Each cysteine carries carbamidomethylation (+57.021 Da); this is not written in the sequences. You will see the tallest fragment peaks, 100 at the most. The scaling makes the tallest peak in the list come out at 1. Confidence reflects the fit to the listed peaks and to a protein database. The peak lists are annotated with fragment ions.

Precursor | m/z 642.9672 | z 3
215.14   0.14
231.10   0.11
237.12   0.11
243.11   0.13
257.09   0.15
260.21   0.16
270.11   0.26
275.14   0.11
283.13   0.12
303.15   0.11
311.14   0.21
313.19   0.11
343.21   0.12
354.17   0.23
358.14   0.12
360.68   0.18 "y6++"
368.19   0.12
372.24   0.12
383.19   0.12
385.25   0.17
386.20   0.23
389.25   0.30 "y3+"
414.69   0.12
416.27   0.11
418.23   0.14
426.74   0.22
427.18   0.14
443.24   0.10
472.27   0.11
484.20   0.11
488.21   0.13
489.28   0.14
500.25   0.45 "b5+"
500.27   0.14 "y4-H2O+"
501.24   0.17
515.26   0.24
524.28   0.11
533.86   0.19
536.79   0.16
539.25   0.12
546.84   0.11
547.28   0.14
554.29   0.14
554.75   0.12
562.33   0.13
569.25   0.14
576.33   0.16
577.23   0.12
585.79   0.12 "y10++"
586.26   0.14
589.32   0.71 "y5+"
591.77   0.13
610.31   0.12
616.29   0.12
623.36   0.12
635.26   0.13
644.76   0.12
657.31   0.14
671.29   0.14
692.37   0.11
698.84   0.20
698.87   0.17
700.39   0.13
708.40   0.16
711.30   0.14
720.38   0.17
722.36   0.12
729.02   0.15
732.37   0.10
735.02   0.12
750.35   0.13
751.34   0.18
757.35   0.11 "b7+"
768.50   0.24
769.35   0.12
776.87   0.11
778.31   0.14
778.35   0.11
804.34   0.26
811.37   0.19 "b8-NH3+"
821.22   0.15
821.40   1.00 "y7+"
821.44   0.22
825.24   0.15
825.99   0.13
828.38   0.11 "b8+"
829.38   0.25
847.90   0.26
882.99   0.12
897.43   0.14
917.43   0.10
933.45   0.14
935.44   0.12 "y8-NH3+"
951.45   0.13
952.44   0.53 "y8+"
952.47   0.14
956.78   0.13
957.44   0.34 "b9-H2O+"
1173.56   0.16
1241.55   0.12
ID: NATNVEQAFMTMAEEIK - almost certain, 99%
Formula: C81H131N21O29S2
Monoisotopic mass: 1925.8863 Da
Precursor mass error: -3.4 ppm
Backbone bonds with an ion: 8 of 16
Measured neutral mass: 1925.880 Da
Residues whose order the peaks leave open: N1-V5, E6-Q7, A13-E14, E15-K17

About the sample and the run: The study characterises the host–parasite interface between Ligula intestinalis plerocercoids and their fish host, the common bream. Proteomes of tegumental washes from the parasite surface and of body cavity washes from infected and uninfected bream were compared, with each sample run in duplicate. Peptides were produced with trypsin as the protease. Spectra were acquired on timsTOF Pro.